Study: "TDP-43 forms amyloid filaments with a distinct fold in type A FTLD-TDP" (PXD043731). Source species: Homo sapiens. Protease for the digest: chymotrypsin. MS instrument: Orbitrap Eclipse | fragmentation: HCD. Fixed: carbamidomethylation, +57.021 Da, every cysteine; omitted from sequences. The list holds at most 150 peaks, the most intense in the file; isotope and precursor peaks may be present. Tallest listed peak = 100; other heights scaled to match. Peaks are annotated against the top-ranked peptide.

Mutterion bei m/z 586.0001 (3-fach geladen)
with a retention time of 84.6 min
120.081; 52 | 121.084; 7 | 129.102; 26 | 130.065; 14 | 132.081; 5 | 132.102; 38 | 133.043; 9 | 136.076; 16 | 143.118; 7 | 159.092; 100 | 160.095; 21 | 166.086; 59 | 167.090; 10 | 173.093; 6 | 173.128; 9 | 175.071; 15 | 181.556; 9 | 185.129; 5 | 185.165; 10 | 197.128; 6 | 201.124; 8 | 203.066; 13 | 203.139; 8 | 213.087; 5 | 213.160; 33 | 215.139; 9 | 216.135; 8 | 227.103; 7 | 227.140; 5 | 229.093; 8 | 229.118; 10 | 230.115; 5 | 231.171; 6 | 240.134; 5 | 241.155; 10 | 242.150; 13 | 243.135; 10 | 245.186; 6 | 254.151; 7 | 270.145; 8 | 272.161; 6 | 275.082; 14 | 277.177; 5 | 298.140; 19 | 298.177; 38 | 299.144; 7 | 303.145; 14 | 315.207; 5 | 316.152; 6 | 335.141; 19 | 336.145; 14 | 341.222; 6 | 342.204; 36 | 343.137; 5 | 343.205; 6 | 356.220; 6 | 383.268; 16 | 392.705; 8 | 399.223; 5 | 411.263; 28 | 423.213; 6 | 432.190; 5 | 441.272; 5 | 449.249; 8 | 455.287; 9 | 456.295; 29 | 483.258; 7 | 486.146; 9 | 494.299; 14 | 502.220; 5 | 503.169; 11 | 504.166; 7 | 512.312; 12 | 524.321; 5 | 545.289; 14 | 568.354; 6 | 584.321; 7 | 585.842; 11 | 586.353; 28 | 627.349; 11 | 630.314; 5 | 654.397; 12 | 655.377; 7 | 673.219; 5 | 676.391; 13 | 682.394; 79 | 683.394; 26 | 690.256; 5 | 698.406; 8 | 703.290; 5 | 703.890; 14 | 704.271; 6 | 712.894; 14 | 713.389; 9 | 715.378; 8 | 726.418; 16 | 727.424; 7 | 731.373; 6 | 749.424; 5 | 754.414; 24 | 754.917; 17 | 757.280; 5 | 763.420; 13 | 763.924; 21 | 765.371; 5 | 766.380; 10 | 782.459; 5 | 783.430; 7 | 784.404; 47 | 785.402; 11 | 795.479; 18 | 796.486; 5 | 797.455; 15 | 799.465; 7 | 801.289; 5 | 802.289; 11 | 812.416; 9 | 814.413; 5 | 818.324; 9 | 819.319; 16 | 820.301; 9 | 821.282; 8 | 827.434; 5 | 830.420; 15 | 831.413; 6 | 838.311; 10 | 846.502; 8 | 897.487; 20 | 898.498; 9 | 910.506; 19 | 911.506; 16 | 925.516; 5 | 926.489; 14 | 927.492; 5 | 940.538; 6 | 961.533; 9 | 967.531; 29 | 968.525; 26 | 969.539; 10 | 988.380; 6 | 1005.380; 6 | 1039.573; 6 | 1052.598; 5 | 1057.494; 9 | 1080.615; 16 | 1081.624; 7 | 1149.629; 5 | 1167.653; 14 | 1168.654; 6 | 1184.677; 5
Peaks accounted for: 132.102 is y_1; 231.171 is y_2; 676.391 is y_6; 846.502 is y_8; 961.533 is y_9; 456.295 is b_4; 277.177 is b_5(2+); 682.394 is b_6; 795.479 is b_7; 910.506 is b_8; 967.531 is b_9; 1080.615 is b_10; 1167.653 is b_11; 584.321 is b_11(2+); 712.894 is b_13(2+); 763.420 is b_14(2+); 213.160 is y_2-18; 698.406 is y_13-18(2+); 120.081 is b_2-17(2+); 1149.629 is b_11-18; 703.890 is b_13-18(2+); 754.414 is b_14-18(2+); 654.397 is a_6; 298.177 is internal SLP; 683.394 is b_6 13C; 754.917 is b_14-18(2+) 13C; 763.924 is b_14(2+) 13C; 796.486 is b_7 13C; 911.506 is b_8 13C; 1081.624 is b_10 13C; 1168.654 is b_11 13C
Suggested sequence: VRSLPEIDGLSKETVL (secure)
PTMs: none
Formula: C77H134N20O26
Theoretical neutral mass: 1754.9778 Da
Error: +0.4 ppm
Matched intensity: 32%
Peptide ends: one end was not made by the enzyme
Residues the ladder does not order: V1-L4, K12-E13